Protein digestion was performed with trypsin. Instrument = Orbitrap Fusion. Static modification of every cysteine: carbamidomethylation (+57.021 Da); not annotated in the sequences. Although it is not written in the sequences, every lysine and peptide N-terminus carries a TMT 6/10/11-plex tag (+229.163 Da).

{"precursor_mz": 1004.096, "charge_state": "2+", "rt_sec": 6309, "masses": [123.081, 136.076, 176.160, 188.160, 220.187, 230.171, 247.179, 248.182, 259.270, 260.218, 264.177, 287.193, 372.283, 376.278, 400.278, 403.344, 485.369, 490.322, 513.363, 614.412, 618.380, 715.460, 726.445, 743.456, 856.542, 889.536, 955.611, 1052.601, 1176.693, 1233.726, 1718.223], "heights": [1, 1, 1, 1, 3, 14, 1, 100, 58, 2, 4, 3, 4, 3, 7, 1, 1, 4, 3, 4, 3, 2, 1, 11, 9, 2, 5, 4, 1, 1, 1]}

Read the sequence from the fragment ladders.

The 2+ precursor ion, m/z 1004.096, has neutral mass 2006.177 Da.

Series: y; read from: C-terminus; start: water plus a proton (19.018):
y1 376.278: +357.260 = K(+229.16)
y2 490.322: +114.044 = N
y3 618.380: +128.058 = Q
y? 889.536: +271.156 = a stretch that the mass alone does not identify
y? 1052.601: +163.065 = Y
End of the y ladder to MH+: 954.58 = a stretch that the mass alone does not identify

The b ladder begins at 1.007 (a proton) and is read from the N-terminus:
b1 287.193: +286.186 = G with the terminal +229.16
b2 400.278: +113.085 = L/I
b3 513.363: +113.085 = L/I
b4 614.412: +101.049 = T
b5 743.456: +129.044 = E
b6 856.542: +113.086 = L/I
b7 955.611: +99.069 = V

These singly charged ions give only part of the sequence: GLLTELVY<gap 271.156>QNK. Any L could be I.

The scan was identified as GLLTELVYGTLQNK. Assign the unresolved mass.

GTL weighs 271.153, for the gap of 271.156.
The peptide's calculated mass is 2006.182 Da.

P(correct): 99%
Peak annotations: 376.278 is y1 +K | 490.322 is y2 +N | 618.380 is y3 +Q | 889.536 is y6 +GTL | 1052.601 is y7 +Y | 287.193 is b1 +G | 400.278 is b2 +L | 513.363 is b3 +L | 614.412 is b4 +T | 743.456 is b5 +E | 856.542 is b6 +L | 955.611 is b7 +V | 372.283 is a2 | 485.369 is a3 | 715.460 is a5 | 136.076 is imm(Y) | 230.171 is whole tag